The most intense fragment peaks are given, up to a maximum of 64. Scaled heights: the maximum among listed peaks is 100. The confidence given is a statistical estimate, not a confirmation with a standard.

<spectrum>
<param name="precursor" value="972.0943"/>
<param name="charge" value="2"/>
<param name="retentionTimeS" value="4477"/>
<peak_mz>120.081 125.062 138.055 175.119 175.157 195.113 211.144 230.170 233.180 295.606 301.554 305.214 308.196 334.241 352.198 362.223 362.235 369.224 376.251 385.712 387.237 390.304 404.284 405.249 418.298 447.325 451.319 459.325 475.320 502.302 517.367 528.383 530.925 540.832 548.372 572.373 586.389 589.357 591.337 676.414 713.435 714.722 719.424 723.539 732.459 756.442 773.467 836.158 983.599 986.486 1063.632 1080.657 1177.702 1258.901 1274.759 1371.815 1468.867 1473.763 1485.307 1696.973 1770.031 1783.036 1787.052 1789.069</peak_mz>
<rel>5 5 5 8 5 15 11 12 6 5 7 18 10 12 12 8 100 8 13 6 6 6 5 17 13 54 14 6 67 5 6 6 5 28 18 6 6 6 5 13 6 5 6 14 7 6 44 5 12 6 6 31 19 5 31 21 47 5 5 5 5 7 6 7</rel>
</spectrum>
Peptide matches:
#1 [TMTpro]-GLPPPPPPLPPPLPPR (confident)
Formula: C89[13C]7H152N20[15N]2O20 | Theoretical neutral mass: 1942.1729 Da | Matched intensity: 69%
Peak annotations: [(362.235, "b1"), (475.320, "b2"), (447.325, "a2"), (1468.867, "y14"), (773.467, "y7"), (1274.759, "y12"), (1080.657, "y10"), (540.832, "y10++"), (1371.815, "y13"), (1177.702, "y11"), (305.214, "cleaved tag"), (405.249, "internal LPPP"), (195.113, "internal PP"), (676.414, "y6"), (352.198, "y3-NH3"), (334.241, "a1"), (983.599, "y9"), (211.144, "internal LP"), (308.196, "internal LPP"), (175.119, "y1"), (369.224, "y3"), (572.373, "b3"), (756.442, "y7-NH3"), (589.357, "y11++"), (1063.632, "y10-NH3"), (502.302, "internal PPPPL")]

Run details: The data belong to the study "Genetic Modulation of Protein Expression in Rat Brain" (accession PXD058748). Sample from Rattus norvegicus. Conditions of this sample: material: whole brain. Proteolysis was carried out with trypsin. Run on Orbitrap Fusion, fragmented with HCD.